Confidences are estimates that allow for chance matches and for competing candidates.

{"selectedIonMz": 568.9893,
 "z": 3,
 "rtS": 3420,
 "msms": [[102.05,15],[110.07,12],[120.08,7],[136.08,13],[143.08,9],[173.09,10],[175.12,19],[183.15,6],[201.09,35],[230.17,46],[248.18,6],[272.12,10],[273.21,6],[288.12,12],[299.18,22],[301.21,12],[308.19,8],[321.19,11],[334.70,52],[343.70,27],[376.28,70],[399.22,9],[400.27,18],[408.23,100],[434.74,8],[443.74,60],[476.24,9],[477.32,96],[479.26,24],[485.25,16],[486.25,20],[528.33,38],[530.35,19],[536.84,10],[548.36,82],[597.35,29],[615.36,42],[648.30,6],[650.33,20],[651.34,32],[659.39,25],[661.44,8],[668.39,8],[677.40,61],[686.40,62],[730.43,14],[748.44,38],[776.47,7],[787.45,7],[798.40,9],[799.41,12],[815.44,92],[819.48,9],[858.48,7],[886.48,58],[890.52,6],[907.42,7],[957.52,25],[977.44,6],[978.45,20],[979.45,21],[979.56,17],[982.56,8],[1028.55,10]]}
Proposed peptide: [TMT6plex]-AVQSAEAAAEATK[TMT6plex]
ID confidence: 0.99
Modifications: a TMT 6/10/11-plex tag on the N-terminus and a TMT 6/10/11-plex tag on K13 | Error: +0.1 ppm | Backbone bonds with an ion: 12 of 12 | Protein's organism: Felis catus | Measured neutral mass: 1703.946 Da
Annotated peaks: {"y1": 376.28, "y2": 477.32, "y3": 548.36, "y4": 677.40, "y5": 748.44, "y6": 819.48, "y7": 890.52, "b1": 301.21, "b2": 400.27, "b3": 528.33, "b4": 615.36, "b5": 686.40, "b6": 815.44, "b7": 886.48, "b8": 957.52, "b9": 1028.55, "y3-H2O": 530.35, "y4-H2O": 659.39, "y5-H2O": 730.43, "b4-H2O": 597.35, "b5-H2O": 668.39, "a1": 273.21, "a6": 787.45, "a7": 858.48, "int(AA)": 143.08, "int(AT)": 173.09, "int(AE)": 201.09, "int(AEA)": 272.12, "int(SAE)": 288.12, "imm(E)": 102.05, "cleaved tag": 230.17}

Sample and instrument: The biological source of the sample is Felis catus. Proteins were cut into peptides with trypsin. The measurements were made on Orbitrap Fusion Lumos.